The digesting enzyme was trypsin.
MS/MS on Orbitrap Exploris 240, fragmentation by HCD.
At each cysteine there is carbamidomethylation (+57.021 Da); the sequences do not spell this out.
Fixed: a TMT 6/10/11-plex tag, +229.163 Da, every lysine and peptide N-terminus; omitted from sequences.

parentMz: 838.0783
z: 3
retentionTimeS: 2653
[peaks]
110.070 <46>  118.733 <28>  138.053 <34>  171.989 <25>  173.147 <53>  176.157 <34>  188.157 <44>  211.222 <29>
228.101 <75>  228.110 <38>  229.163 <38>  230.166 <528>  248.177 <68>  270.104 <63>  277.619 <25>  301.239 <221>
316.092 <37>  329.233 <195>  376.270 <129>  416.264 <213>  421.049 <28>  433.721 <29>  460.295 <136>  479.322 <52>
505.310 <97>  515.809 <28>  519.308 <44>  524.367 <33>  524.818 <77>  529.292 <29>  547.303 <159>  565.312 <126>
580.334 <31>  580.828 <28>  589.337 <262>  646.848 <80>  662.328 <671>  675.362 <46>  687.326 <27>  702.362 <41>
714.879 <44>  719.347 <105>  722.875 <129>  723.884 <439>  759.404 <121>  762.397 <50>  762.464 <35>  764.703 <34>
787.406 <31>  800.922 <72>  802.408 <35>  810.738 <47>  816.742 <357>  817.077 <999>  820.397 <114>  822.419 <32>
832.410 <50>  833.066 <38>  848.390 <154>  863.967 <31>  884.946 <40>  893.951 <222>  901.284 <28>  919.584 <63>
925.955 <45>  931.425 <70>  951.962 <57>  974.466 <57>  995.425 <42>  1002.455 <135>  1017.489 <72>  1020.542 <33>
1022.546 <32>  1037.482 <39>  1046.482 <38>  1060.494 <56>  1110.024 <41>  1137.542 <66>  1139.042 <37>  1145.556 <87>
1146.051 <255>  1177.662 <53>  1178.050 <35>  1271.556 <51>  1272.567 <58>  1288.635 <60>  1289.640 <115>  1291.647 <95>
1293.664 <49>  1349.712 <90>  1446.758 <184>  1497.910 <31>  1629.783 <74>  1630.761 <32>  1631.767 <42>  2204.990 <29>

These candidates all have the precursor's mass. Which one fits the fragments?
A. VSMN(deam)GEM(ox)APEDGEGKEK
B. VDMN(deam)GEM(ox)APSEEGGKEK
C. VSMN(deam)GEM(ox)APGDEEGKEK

Choice C (VSMN(deam)GEM(ox)APGDEEGKEK).

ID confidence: 99%
Peaks accounted for:
parent-CH4SO 3+ isotope: 817.077
b4: 662.328
intact tag: 230.166
y9 2+: 723.884
parent-CH4SO 3+: 816.742
y6 2+: 589.337
y13-CH4SO 2+: 893.951
a1: 301.239
b2: 416.264
b1: 329.233
y9: 1446.758
b3: 547.303
b6: 848.390
y4 2+: 460.295
b8-CH4SO: 1002.455
y1: 376.270
y10 2+: 759.404
a6: 820.397
b5: 719.347
y2: 505.310
y8: 1349.712
y7 2+: 646.848
y5 2+: 524.818
b7-CH4SO: 931.425
y4: 919.584
internal PGD: 270.104
b11-CH4SO isotope: 1272.567
y6: 1177.662
b11-CH4SO: 1271.556
y8 2+: 675.362
y13 2+: 925.955
a3: 519.308
y9-H2O 2+: 714.879
b7: 995.425
y6-H2O 2+: 580.334
b3-H2O: 529.292
y5-H2O 2+: 515.809
y6-NH3 2+: 580.828